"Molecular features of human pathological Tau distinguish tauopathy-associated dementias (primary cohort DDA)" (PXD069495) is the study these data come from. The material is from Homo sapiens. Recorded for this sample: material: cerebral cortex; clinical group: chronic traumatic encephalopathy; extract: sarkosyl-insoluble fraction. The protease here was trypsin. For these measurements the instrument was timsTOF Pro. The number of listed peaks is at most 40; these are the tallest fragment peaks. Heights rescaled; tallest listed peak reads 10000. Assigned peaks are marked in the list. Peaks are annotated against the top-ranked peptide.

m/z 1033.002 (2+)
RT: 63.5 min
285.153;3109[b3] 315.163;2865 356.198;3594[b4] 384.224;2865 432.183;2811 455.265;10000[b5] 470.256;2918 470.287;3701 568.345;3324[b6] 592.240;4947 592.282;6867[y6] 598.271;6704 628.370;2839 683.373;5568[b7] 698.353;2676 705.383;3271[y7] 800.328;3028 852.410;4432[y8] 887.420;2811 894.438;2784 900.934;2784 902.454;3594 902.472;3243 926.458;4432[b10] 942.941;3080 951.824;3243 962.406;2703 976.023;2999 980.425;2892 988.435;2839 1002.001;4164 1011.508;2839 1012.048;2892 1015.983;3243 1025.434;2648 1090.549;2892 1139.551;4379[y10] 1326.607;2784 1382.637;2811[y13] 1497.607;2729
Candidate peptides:
1) VANAVLDGADC[Propionamide]IM[Oxidation]LSGETAK (confidence 0.90)
Modified residues: propionamide on C11 and oxidation on M13; Monoisotopic mass: 2063.9867 Da; Bonds covered: 9 of 19; Precursor neutral mass: 2063.989 Da; Cleavage: one end was not made by the enzyme